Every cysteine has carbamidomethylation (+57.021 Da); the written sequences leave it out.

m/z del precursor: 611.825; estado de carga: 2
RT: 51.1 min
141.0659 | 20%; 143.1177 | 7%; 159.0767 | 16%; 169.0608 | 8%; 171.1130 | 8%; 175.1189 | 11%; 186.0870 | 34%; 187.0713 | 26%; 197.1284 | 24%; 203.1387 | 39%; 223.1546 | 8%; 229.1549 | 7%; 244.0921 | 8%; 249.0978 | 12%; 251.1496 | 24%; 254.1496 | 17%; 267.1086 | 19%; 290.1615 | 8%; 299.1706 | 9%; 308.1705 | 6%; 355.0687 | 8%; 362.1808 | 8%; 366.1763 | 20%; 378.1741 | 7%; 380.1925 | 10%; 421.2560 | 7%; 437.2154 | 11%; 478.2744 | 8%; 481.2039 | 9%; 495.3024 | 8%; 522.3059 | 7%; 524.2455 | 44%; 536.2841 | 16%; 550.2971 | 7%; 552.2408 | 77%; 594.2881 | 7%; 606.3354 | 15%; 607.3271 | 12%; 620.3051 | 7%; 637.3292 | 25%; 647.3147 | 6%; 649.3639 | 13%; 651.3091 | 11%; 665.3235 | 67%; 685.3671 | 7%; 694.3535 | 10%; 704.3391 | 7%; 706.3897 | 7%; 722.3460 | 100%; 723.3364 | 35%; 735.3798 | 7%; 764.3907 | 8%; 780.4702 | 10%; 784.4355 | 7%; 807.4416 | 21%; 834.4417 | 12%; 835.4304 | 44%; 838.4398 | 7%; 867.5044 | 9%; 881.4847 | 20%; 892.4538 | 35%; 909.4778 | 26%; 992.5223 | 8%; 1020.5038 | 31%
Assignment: ADVEHLGIGQLA [firm]
Modifications: none
Calculated monoisotopic mass: 1221.6354 Da
Intensity explained: 64%
Cleavages seen: 7 of 11
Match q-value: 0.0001
Protein: Pyruvate kinase (G0Z839)
Organism: Madurella mycetomatis
Marked peaks: 722.3460 [b7], 552.2408 [b5], 665.3235 [b6], 835.4304 [b8], 524.2455 [a5], 203.1387 [y2], 892.4538 [b9], 186.0870 [internal-GQ], 1020.5038 [b10], 187.0713 [b2], 637.3292 [a6], 251.1496 [internal-HL], 366.1763 [internal-VEH], 267.1086 [internal-EH], 159.0767 [a2], 249.0978 [internal-EH-H2O], 437.2154 [internal-EHLG], 380.1925 [internal-EHL], 694.3535 [a7], 299.1706 [internal-IGQ], 481.2039 [internal-DVEH], 171.1130 [internal-LG], 223.1546 [internal-HL-CO], 169.0608 [b2-H2O], 362.1808 [internal-EHL-H2O], 421.2560 [internal-HLGI], 704.3391 [b7-H2O], 143.1177 [internal-LG-CO], 308.1705 [internal-HLG], 647.3147 [b6-H2O]

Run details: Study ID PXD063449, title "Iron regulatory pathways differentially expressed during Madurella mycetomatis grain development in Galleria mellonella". Sampled organism(s): Madurella mycetomatis. Experimental condition: strain: MM55; material: mycelia; treatment: iron limitation; time: 7 days; medium: iron-deplete yeast nitrogen base with glucose and glutamine, pH 6.5; extract: SDS lysate, FASP tryptic digest. Peptides were generated by digestion with trypsin. How were the spectra acquired? On Q Exactive, using HCD.